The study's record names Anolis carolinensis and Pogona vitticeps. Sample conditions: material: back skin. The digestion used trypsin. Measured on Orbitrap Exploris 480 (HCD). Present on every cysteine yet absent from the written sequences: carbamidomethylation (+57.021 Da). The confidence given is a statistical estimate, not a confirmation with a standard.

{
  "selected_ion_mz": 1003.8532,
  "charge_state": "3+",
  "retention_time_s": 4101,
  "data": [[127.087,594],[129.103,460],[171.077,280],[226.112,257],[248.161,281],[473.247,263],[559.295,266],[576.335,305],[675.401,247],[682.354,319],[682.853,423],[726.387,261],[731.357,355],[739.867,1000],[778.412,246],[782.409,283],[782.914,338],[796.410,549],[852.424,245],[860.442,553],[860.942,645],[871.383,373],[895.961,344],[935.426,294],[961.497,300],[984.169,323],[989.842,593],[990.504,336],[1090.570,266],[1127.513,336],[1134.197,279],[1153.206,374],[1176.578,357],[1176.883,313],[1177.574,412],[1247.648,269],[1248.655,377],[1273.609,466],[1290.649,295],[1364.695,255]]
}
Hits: {"KALQEAHQQTLDDLQAEEDK(+43.01)VNTLTK": "speculative"}
Measured neutral mass: 3008.538 Da
Fragment annotation:
- 129.103: y_1-H2O
- 248.161: y_2
- 559.295: b_10-H2O++
- 576.335: y_5
- 675.401: y_6
- 682.354: b_12++
- 682.853: b_12++ iso1
- 731.357: b_13-NH3++
- 739.867: b_13++
- 778.412: b_7
- 796.410: b_14++
- 860.442: b_15++
- 860.942: b_15++ iso1
- 895.961: b_16++
- 1090.570: y_9
- 1176.578: y_20-NH3++
- 1248.655: b_11
- 1273.609: y_11-NH3
- 1290.649: y_11